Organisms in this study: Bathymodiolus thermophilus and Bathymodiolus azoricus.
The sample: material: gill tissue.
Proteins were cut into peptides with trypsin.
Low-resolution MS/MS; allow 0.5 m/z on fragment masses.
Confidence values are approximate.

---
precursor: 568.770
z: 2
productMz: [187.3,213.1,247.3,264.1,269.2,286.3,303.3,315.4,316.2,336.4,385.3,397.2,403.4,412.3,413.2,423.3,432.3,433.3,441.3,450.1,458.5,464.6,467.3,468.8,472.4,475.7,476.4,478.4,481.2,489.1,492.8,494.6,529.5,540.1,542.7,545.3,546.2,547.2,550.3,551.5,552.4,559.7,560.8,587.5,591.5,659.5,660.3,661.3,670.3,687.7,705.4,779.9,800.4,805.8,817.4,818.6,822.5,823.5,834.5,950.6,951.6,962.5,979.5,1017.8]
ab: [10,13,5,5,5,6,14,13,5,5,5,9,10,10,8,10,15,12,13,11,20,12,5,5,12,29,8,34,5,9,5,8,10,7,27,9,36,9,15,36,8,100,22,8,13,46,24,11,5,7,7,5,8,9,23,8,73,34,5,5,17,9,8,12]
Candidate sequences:
1. GEGAYLNEQR [99%]
Share of listed intensity explained: 51%; Residues whose order the peaks leave open: G1-E2, G3-A4
Ions assigned:
- b2, 187.3
- y2-NH3, 286.3
- y2, 303.3
- b4, 315.4
- y3, 432.3
- b5, 478.4
- y4, 546.2
- y4 13C, 547.2
- parent-H2O++, 559.7
- b6, 591.5
- y5, 659.5
- y5 13C, 660.3
- b7, 705.4
- b8-NH3, 817.4
- b8-NH3 13C, 818.6
- y6, 822.5
- y6 13C, 823.5
- b8, 834.5
- y8, 950.6
- b9, 962.5